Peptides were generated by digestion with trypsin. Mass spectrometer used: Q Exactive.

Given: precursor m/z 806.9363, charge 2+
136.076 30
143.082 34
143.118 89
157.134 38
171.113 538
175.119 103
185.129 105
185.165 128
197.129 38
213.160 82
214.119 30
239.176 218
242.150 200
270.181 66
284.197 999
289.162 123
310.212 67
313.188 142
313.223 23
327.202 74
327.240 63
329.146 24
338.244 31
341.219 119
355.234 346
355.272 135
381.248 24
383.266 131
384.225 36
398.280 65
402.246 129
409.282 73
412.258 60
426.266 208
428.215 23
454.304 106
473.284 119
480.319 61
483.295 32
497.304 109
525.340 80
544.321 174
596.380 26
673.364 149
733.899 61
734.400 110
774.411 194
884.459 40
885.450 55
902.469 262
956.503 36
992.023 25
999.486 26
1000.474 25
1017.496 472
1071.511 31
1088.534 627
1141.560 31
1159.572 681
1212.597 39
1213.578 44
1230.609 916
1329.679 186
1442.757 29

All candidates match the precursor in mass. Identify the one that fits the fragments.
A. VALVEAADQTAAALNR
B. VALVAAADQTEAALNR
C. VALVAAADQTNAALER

Pick B, VALVAAADQTEAALNR. Matched b and y ions: 11 for A, 20 for B and 16 for C.

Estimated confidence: 0.99
Labelled peaks: 175.12: y1+, 289.16: y2+, 402.25: y3+, 473.28: y4+, 544.32: y5+, 673.36: y6+, 774.41: y7+, 902.47: y8+, 1017.50: y9+, 1088.53: y10+, 1159.57: y11+, 1230.61: y12+, 1329.68: y13+, 1442.76: y14+, 171.11: b2+, 284.20: b3+, 383.27: b4+, 454.30: b5+, 525.34: b6+, 596.38: b7+, 884.46: y8-H2O+, 885.45: y8-NH3+, 999.49: y9-H2O+, 1000.47: y9-NH3+, 1071.51: y10-NH3+, 1141.56: y11-H2O+, 1212.60: y12-H2O+, 1213.58: y12-NH3+, 143.12: a2+, 355.27: a4+, 143.08: int(AA), 157.13: int(AL-CO), 185.13: int(AL), 185.17: int(LV-CO), 213.16: int(LV), 214.12: int(AAA), 242.15: int(VAA), 313.19: int(VAAA), 329.15: int(AAAD), 355.23: int(ALVA)